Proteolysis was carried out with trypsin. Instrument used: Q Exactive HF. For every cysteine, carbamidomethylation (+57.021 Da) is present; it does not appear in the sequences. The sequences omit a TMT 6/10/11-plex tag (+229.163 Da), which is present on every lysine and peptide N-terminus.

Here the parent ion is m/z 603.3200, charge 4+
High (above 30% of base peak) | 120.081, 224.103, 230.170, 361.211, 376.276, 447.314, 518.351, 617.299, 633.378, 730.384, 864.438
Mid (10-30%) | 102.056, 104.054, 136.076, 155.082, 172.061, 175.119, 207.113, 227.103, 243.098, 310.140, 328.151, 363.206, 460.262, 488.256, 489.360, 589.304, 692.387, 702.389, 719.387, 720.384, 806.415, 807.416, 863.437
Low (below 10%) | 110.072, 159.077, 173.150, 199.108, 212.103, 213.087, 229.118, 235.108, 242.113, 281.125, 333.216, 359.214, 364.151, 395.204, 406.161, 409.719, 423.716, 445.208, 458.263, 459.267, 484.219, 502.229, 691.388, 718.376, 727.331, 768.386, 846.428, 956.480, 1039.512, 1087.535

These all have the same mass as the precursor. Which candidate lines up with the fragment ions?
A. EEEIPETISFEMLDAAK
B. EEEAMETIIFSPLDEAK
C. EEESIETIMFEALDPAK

A.

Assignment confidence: high
Peak assignments:
| m/z | ion |
|---|---|
| 376.276 | y1 |
| 447.314 | y2 |
| 518.351 | y3 |
| 633.378 | y4 |
| 359.214 | b1 |
| 488.256 | b2 |
| 617.299 | b3 |
| 730.384 | b4 |
| 956.480 | b6 |
| 1039.512 | b7-H2O |
| 460.262 | a2 |
| 589.304 | a3 |
| 702.389 | a4 |
| 199.108 | internal PE-CO |
| 207.113 | internal SF-CO |
| 227.103 | internal PE |
| 229.118 | internal LD |
| 235.108 | internal SF |
| 310.140 | internal PET-H2O |
| 328.151 | internal PET |
| 364.151 | internal SFE |
| 102.056 | E immonium |
| 104.054 | M immonium |
| 120.081 | F immonium |
| 230.170 | intact tag |